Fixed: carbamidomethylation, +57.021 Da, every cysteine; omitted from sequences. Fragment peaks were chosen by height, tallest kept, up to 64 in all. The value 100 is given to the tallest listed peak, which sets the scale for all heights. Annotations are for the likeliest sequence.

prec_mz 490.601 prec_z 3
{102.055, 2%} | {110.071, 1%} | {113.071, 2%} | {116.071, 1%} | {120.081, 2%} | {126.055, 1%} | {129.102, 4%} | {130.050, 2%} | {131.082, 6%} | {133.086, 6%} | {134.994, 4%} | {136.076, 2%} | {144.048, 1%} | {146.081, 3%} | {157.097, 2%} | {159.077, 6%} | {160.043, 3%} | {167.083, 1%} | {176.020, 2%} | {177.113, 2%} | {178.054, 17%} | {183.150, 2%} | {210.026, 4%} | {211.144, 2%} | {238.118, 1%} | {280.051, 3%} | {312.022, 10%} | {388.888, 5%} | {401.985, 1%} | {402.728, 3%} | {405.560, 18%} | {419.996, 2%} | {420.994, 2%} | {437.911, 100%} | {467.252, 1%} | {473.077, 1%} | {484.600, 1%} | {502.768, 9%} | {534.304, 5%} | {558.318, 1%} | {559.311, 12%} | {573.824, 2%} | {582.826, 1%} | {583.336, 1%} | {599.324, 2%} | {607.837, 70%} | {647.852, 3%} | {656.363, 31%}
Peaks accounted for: y7++ at 402.728; y8++ at 467.252; y9++ at 502.768; y10++ at 559.311; y11++ at 607.837; y11+++ at 405.560; y12++ at 656.363; y12+++ at 437.911; b2+ at 159.077; y4-NH3+ at 558.318; y11-NH3++ at 599.324; y12-NH3++ at 647.852; b3-H2O+ at 238.118; a2+ at 131.082; precursor-H2O+++ at 484.600; internal-PL-CO at 183.150; internal-PL at 211.144; imm(E) at 102.055; imm(F) at 120.081
Candidates:
* ASPPLAETGAPRRF, probability 90%
Mods: none; Elemental formula: C65H104N20O19; Theoretical neutral mass: 1468.7787 Da; Bond coverage: 6 of 13; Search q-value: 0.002; Source protein: ProSAAS (PCSK1N, Q9UHG2); Residues: 46-59; Taxon: Homo sapiens; Observed mass: 1468.781 Da; Order taken from the database: A1-S2, T8-F14

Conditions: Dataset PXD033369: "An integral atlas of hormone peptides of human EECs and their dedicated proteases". Organism: Homo sapiens. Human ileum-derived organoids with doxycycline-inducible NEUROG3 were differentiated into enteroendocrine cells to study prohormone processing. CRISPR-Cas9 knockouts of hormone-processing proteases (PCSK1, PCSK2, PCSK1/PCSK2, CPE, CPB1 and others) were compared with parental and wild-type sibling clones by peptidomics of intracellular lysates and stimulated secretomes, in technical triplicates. Recorded for this sample: genotype: wild type. Digestion protocol: none (no protease). The data come from Orbitrap Exploris 480.